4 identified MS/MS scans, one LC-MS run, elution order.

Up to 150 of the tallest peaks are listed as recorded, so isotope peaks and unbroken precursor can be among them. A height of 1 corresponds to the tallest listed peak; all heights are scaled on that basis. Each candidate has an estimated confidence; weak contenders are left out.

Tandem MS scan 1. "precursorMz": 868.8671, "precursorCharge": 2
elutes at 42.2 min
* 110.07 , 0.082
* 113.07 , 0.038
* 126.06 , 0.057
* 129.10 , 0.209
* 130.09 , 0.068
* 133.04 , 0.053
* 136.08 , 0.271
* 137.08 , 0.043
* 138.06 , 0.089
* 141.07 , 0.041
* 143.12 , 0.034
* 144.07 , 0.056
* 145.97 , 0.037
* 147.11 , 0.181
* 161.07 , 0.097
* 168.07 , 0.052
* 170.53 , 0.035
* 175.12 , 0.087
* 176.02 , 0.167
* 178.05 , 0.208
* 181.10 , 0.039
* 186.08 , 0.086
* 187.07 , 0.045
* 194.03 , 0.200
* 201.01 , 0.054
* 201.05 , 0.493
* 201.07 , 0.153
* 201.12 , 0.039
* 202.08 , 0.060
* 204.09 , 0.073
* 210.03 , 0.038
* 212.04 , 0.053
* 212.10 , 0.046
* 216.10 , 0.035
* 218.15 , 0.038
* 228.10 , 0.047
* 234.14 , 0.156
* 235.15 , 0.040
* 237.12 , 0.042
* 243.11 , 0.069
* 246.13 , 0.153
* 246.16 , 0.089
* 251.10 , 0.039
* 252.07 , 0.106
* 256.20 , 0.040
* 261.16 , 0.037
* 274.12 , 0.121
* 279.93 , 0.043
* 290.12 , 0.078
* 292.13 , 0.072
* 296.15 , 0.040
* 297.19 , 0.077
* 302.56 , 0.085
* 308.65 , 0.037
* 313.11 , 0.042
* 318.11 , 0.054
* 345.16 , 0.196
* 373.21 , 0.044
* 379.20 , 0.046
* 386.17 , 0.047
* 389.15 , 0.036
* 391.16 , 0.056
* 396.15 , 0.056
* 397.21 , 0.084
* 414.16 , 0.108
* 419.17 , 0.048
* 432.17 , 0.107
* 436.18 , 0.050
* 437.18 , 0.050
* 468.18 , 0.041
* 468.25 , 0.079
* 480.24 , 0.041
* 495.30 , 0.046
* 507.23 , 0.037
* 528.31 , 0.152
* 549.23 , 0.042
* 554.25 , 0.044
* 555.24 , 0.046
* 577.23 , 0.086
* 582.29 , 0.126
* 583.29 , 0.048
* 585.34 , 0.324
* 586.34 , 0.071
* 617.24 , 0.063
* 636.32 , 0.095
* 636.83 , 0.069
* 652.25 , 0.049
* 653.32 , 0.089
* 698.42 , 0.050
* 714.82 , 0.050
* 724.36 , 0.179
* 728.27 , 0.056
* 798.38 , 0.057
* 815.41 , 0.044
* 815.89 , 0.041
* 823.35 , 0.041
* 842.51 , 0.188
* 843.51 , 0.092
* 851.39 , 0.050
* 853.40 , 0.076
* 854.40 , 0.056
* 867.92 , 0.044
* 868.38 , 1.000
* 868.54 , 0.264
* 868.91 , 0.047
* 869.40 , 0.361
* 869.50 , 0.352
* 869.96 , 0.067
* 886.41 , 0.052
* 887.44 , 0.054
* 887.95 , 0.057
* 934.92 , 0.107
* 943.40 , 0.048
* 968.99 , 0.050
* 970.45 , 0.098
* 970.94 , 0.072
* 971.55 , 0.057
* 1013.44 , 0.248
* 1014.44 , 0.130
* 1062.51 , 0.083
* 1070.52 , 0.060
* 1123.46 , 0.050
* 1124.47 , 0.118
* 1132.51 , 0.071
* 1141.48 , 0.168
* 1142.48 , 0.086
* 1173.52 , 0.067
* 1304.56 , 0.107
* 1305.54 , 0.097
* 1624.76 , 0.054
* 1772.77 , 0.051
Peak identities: 147.11 [y1], 234.14 [y2], 397.21 [y3], 468.25 [y4], 582.29 [y5], 653.32 [y6], 724.36 [y7], 853.40 [y8], 1013.44 [y9], 1141.48 [y10], 1304.56 [y11], 187.07 [b2], 432.17 [b5], 129.10 [y1-H2O], 130.09 [y1-NH3], 379.20 [y3-H2O], 1124.47 [y10-NH3], 313.11 [b4-H2O], 414.16 [b5-H2O], 577.23 [b6-H2O], 386.17 [internal EAAN], 436.18 [internal NAYS], 133.04 [Imm-C(cam)], 136.08 [Imm-Y], 137.08 [Imm-Y M+1], 235.15 [y2 M+1], 583.29 [y5 M+1], 854.40 [y8 M+1], 1014.44 [y9 M+1], 1142.48 [y10 M+1]
Peptide call: ADSGTYQC[Carbamidomethyl]EAANAYSK via the M+1 peak 0.99
PTMs: carbamidomethylation on C8 | Chemical formula: C71H106N20O29S | Calculated monoisotopic mass: 1734.7155 Da | Bonds covered: 12 of 15

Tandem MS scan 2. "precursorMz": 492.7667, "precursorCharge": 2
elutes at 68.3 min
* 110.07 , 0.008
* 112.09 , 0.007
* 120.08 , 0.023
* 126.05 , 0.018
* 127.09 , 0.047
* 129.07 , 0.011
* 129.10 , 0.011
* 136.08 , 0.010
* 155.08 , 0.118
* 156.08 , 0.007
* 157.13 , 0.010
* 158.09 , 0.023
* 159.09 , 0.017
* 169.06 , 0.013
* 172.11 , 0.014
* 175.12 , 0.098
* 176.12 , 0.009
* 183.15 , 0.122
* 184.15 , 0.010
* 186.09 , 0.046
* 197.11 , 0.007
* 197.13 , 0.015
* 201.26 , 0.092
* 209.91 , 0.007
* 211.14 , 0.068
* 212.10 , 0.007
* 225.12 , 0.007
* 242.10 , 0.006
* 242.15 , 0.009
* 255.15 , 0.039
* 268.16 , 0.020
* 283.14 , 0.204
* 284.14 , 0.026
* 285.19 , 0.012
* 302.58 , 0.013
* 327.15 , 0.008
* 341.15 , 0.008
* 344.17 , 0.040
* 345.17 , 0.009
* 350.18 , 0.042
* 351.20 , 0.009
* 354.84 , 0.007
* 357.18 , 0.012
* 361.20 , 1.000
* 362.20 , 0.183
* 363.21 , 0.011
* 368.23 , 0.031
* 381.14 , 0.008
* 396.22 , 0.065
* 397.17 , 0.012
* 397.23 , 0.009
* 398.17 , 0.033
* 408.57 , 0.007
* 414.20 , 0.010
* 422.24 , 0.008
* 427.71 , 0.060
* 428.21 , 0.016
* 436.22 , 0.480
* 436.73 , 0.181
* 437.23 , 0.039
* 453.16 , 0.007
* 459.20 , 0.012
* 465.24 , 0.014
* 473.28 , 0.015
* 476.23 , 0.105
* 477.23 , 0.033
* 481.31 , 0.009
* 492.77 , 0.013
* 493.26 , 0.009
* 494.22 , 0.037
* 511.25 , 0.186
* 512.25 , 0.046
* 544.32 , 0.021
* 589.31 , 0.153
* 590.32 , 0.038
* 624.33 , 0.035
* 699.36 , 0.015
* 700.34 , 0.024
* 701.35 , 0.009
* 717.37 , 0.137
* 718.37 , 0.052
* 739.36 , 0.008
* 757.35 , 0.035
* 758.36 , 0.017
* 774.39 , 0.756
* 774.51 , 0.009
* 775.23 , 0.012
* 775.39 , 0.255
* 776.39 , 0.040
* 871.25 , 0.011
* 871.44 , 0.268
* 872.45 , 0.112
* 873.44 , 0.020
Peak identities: 175.12 [y1], 361.20 [y2], 476.23 [y3], 589.31 [y4], 717.37 [y5], 774.39 [y6], 871.44 [y7], 436.22 [y7^2], 211.14 [b2], 268.16 [b3], 396.22 [b4], 624.33 [b6], 158.09 [y1-NH3], 344.17 [y2-NH3], 459.20 [y3-NH3], 699.36 [y5-H2O], 700.34 [y5-NH3], 350.18 [y5-H2O^2], 427.71 [y7-NH3^2], 183.15 [a2], 368.23 [a4], 492.77 [parent^2], 127.09 [internal PG-CO], 155.08 [internal PG], 186.09 [internal GQ], 242.15 [internal QI], 283.14 [internal PGQ], 357.18 [internal QID], 414.20 [internal GQID], 511.25 [internal PGQID], 112.09 [Imm-R-NH3], 159.09 [Imm-W], 156.08 [internal PG M+1], 176.12 [y1 M+1], 184.15 [a2 M+1], 284.14 [internal PGQ M+1], 345.17 [y2-NH3 M+1], 362.20 [y2 M+1], 363.21 [y2 M+2], 397.23 [b4 M+1], 428.21 [y7-NH3^2 M+1], 436.73 [y7^2 M+1], 437.23 [y7^2 M+2], 477.23 [y3 M+1], 512.25 [internal PGQID M+1], 590.32 [y4 M+1], 701.35 [y5-NH3 M+1], 718.37 [y5 M+1], 775.39 [y6 M+1], 776.39 [y6 M+2], 872.45 [y7 M+1]
Peptide call: LPGQIDWR 0.99
PTMs: none | Chemical formula: C45H69N13O12 | Calculated monoisotopic mass: 983.5189 Da | Bonds covered: 7 of 7 | Termini: one end was not made by the enzyme

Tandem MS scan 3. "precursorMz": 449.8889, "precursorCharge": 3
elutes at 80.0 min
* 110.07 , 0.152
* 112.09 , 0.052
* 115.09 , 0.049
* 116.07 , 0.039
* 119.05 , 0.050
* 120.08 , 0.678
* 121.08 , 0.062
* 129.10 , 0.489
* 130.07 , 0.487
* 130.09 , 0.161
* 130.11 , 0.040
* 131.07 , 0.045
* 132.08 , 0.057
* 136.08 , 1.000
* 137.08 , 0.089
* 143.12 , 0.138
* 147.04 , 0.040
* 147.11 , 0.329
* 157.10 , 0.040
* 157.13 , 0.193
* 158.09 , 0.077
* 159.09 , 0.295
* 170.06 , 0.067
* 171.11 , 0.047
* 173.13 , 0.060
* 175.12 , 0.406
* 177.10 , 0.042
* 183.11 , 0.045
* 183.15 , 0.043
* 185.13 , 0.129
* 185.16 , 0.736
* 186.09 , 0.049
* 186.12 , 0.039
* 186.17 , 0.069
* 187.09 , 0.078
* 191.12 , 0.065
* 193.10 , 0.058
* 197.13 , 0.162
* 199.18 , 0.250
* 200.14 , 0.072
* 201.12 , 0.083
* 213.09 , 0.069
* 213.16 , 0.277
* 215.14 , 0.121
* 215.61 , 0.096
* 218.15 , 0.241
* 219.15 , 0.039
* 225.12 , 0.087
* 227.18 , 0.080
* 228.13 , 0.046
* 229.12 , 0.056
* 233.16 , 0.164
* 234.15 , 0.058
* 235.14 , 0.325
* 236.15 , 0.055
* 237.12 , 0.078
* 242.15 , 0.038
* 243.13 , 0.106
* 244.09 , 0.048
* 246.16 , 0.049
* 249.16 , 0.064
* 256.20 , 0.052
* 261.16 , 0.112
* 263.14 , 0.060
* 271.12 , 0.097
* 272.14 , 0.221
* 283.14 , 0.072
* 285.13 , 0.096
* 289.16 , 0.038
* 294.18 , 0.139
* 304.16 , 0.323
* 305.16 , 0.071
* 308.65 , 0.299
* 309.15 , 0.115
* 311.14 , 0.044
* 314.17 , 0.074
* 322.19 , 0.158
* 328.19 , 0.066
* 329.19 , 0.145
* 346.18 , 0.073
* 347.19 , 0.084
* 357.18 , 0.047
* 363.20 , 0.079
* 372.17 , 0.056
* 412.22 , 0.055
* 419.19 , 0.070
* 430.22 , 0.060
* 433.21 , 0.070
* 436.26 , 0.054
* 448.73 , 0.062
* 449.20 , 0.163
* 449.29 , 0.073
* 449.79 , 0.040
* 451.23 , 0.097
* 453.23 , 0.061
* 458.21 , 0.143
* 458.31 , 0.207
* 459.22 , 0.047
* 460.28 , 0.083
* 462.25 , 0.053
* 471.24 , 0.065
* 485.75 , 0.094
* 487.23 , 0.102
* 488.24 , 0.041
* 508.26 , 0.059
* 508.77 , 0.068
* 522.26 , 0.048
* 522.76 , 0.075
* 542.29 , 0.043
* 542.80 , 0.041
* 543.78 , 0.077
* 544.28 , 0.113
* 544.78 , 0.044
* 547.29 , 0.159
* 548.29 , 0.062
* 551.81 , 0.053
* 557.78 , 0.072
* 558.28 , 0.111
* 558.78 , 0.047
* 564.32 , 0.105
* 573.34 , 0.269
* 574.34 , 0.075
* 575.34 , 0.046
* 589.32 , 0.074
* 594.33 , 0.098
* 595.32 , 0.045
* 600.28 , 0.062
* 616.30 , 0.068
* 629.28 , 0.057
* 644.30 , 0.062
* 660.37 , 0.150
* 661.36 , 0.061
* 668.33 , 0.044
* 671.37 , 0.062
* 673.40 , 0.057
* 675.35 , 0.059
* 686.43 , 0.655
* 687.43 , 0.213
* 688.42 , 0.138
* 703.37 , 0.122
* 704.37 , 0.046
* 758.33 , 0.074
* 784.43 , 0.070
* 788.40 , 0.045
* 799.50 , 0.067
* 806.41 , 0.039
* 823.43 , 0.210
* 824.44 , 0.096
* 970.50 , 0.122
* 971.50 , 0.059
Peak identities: 147.11 [y1], 218.15 [y2], 347.19 [y3], 460.28 [y4], 589.32 [y5], 272.14 [b2], 458.21 [b3], 644.30 [b4], 758.33 [b5], 129.10 [y1-H2O], 130.09 [y1-NH3], 200.14 [y2-H2O], 201.12 [y2-NH3], 329.19 [y3-H2O], 430.22 [a3], 616.30 [a4], 112.09 [Imm-R-NH3], 159.09 [Imm-W], 130.11 [y1-H2O M+1], 219.15 [y2 M+1], 459.22 [b3 M+1]
Peptide call: RDWWNELEAK via the M+1 peak 0.90
PTMs: none | Chemical formula: C61H87N17O18 | Calculated monoisotopic mass: 1345.6415 Da | Bonds covered: 8 of 9

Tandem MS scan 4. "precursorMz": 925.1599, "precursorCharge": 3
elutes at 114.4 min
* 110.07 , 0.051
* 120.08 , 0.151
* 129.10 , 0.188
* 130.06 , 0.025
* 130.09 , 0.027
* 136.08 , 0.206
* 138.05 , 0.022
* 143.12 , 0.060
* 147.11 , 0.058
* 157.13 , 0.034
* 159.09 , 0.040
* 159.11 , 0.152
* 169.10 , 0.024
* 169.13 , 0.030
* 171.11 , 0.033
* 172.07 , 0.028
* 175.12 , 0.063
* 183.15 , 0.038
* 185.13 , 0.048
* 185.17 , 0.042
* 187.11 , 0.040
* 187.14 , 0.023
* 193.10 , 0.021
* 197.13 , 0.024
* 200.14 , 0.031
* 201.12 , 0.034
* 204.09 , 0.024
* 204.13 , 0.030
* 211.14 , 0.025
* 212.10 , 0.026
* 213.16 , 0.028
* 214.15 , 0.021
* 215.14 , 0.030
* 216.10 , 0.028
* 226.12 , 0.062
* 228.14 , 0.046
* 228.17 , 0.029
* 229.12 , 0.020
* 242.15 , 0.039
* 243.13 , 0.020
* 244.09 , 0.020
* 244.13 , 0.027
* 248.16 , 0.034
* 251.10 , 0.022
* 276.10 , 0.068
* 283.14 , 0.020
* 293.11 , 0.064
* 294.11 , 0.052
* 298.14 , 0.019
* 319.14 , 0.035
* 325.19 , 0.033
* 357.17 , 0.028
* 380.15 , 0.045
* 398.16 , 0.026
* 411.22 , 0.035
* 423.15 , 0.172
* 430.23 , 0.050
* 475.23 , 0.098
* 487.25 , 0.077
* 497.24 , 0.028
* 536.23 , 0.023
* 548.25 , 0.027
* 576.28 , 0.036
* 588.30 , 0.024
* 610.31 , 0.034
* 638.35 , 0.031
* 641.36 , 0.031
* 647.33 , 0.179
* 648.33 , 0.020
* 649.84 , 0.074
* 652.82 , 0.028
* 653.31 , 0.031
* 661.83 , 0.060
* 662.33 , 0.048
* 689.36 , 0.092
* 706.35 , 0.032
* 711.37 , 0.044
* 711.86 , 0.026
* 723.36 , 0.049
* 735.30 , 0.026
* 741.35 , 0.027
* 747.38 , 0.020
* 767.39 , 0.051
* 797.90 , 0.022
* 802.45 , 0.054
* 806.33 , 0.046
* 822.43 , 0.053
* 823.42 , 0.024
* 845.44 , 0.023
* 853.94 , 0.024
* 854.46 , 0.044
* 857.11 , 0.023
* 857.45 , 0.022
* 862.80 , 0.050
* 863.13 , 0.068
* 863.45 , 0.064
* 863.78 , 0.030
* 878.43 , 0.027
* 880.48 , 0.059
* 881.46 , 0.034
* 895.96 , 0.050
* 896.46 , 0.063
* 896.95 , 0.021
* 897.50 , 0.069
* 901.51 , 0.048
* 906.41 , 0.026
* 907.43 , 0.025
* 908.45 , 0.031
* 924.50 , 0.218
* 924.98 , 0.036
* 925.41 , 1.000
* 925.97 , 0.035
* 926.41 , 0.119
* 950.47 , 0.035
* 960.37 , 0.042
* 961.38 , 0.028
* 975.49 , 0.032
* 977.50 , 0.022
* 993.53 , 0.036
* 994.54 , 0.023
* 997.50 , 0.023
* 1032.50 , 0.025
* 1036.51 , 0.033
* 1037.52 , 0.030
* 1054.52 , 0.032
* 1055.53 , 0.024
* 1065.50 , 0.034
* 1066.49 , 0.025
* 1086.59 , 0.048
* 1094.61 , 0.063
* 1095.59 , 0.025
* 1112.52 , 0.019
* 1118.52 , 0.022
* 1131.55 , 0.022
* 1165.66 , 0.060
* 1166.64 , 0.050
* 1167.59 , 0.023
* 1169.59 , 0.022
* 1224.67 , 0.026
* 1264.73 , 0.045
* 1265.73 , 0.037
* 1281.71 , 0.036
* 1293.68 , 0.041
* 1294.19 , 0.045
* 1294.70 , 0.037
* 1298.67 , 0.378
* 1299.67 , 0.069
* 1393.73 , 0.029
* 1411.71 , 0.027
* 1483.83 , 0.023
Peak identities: 147.11 [y1], 248.16 [y2], 411.22 [y3], 638.35 [y5], 767.39 [y6], 880.48 [y7], 1094.61 [y9], 1165.66 [y10], 1264.73 [y11], 1393.73 [y12], 1293.68 [y23^2], 862.80 [y23^3], 187.11 [b2], 129.10 [y1-H2O], 130.09 [y1-NH3], 169.10 [b2-H2O], 881.46 [b17-H2O^2], 159.11 [a2], 212.10 [internal PGG], 110.07 [Imm-H], 120.08 [Imm-F], 136.08 [Imm-Y], 863.13 [y23^3 M+1], 1265.73 [y11 M+1], 1294.19 [y23^2 M+1], 1294.70 [y23^2 M+2]
Peptide call: SVPGGHNLFVQDKEVATLIENLYTK via the M+1 peak 0.90
PTMs: none | Chemical formula: C125H198N32O39 | Calculated monoisotopic mass: 2771.4494 Da | Bonds covered: 11 of 24

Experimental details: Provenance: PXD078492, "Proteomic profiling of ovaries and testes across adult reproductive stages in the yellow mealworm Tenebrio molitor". The sample comes from Tenebrio molitor. Sample details: material: ovary; time: 1 days post-eclosion. The digest was prepared with trypsin. Instrument and fragmentation method: Q Exactive HF, HCD.